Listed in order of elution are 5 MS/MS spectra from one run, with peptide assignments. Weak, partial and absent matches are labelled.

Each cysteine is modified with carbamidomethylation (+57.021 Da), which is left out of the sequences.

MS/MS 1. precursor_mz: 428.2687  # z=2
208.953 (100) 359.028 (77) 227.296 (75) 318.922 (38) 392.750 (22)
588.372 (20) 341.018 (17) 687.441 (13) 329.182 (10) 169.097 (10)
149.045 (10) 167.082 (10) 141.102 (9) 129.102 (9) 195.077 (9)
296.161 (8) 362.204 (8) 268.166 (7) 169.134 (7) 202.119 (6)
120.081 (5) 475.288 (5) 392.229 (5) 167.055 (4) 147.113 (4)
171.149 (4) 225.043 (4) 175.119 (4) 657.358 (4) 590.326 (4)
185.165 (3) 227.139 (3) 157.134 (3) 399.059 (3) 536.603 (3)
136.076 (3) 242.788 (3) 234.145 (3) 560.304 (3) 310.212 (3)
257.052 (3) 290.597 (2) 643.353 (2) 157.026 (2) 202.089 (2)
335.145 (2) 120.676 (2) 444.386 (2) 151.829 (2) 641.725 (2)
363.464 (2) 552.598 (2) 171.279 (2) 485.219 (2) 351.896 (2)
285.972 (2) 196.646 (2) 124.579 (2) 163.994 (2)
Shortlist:
  APVLISQK (prob. 0.99)
Mods: none | Chemical formula: C39H70N10O11 | Calculated monoisotopic mass: 854.5226 Da
Identified fragments: 147.113 y1; 362.204 y3; 475.288 y4; 588.372 y5; 687.441 y6; 392.750 y7^2; 169.097 b2; 268.166 b3; 129.102 y1-18; 141.102 a2

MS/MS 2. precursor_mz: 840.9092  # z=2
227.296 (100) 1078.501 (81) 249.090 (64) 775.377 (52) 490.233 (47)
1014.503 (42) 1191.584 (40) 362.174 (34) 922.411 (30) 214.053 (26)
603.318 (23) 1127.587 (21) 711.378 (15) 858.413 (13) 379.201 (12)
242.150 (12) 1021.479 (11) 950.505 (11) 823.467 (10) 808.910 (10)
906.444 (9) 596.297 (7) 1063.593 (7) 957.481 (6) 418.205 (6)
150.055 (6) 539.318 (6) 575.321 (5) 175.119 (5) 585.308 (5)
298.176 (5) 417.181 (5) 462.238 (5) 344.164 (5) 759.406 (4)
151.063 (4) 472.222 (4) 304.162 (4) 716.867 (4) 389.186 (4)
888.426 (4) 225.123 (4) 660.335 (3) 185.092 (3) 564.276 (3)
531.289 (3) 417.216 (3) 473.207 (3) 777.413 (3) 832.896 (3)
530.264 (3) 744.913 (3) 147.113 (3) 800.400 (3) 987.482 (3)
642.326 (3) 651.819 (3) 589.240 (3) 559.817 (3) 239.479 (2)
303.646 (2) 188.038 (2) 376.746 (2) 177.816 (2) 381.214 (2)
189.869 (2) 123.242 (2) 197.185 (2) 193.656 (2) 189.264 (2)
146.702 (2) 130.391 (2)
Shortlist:
  TM(ox)LQIGVM(diox)PMLNER (prob. 0.55)
  TM(ox)LQIGVMPM(diox)LNER (prob. 0.30)
Identified fragments (first sequence): 175.119 y1; 304.162 y2; 418.205 y3; 531.289 y4; 922.411 y7; 1021.479 y8; 1078.501 y9; 1191.584 y10; 596.297 y10^2; 716.867 y12^2; 249.090 b2; 362.174 b3; 490.233 b4; 603.318 b5; 660.335 b6; 759.406 b7; 185.092 b2-64; 298.176 b3-64; 344.164 b3-18; 472.222 b4-18; 473.207 b4-17; 539.318 b5-64; 585.308 b5-18; 642.326 b6-18; 462.238 a4; 575.321 a5; 808.910 parent-64^2; 242.150 LQ internal; 389.186 M(ox)LQ internal; 417.181 GVM(diox)P internal

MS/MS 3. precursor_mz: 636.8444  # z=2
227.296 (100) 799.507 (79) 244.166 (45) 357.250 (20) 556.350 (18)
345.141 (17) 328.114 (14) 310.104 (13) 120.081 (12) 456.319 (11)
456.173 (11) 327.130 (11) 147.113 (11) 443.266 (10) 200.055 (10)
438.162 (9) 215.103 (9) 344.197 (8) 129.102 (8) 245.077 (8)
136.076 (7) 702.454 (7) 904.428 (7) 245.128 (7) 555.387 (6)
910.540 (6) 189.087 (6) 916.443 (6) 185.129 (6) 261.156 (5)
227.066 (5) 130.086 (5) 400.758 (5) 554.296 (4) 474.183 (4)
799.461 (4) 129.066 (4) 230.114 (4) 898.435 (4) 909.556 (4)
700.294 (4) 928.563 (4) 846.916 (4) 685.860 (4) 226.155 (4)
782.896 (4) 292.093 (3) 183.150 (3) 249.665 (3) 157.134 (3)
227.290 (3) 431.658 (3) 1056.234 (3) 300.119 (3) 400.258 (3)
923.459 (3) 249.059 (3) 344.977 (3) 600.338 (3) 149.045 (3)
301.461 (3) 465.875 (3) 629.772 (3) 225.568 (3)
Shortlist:
  EN(deam)TQPFVVLPK (prob. 0.90)
  ENTQ(deam)PFVVLPK (prob. 0.10)
Mods: deamidation on N2 | Chemical formula: C59H93N13O18 | Calculated monoisotopic mass: 1271.6762 Da
Identified fragments (first sequence): 147.113 y1; 244.166 y2; 357.250 y3; 456.319 y4; 555.387 y5; 702.454 y6; 799.507 y7; 400.258 y7^2; 245.077 b2; 474.183 b4; 916.443 b8; 129.102 y1-18; 130.086 y1-17; 226.155 y2-18; 910.540 y8-17; 227.066 b2-18; 328.114 b3-18; 456.173 b4-18; 700.294 b6-18; 898.435 b8-18; 230.114 TQ internal; 245.128 PF internal; 327.130 N(deam)TQ-18 internal; 344.197 PFV internal; 345.141 N(deam)TQ internal; 443.266 PFVV internal; 556.350 PFVVL internal; 120.081 F immonium

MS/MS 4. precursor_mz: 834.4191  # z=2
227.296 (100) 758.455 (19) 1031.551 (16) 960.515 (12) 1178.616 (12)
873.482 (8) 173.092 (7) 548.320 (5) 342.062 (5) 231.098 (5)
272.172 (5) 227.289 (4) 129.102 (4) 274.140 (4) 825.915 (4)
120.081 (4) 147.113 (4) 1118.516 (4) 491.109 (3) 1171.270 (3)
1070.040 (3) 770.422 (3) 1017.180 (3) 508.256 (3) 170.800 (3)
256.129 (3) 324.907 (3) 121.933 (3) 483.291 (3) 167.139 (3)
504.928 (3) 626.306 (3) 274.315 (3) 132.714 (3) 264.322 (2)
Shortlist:
  TATESFASDPILYRP (prob. 0.99)
Mods: none | Chemical formula: C75H114N18O25 | Calculated monoisotopic mass: 1666.8203 Da
Identified fragments: 272.172 y2; 548.320 y4; 758.455 y6; 873.482 y7; 960.515 y8; 1031.551 y9; 1178.616 y10; 173.092 b2; 274.140 b3; 256.129 b3-18; 120.081 F immonium

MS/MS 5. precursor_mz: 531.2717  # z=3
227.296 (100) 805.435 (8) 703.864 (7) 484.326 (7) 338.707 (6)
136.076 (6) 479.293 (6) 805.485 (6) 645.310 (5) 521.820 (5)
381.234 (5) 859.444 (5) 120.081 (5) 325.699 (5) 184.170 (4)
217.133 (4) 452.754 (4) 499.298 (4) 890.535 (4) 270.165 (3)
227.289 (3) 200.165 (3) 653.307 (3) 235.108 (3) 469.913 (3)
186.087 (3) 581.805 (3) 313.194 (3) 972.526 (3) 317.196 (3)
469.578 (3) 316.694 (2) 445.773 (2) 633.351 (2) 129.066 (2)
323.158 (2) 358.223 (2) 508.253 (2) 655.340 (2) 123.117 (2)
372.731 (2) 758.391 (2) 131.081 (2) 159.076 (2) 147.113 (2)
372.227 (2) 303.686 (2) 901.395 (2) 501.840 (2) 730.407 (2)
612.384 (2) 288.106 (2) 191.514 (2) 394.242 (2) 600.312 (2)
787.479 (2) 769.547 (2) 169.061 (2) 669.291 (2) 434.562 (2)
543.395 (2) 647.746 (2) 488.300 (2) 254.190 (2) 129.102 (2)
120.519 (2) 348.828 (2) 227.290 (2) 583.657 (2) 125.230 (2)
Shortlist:
  GQPFW(kyn)LTLHFEGR (prob. 0.40)
Identified fragments: 508.253 y4; 645.310 y5; 323.158 y5^2; 758.391 y6; 859.444 y7; 972.526 y8; 581.805 y9^2; 655.340 y10^2; 703.864 y11^2; 469.578 y11^3; 186.087 b2; 169.061 b2-17; 120.081 F immonium; 469.913 y11^3 isotope

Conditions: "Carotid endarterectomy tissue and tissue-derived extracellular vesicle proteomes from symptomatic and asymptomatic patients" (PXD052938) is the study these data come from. Sample origin: Homo sapiens. Tissue was pulverised and extracted in RIPA buffer. EVs were isolated by collagenase digestion, size exclusion chromatography and density gradient ultracentrifugation. Digestion used the PreOmics iST kit (Lys-C/trypsin). Label-free LC-MS/MS was run on an Orbitrap Exploris 480. Protease used: trypsin. MS/MS on Orbitrap Exploris 480, fragmentation by HCD.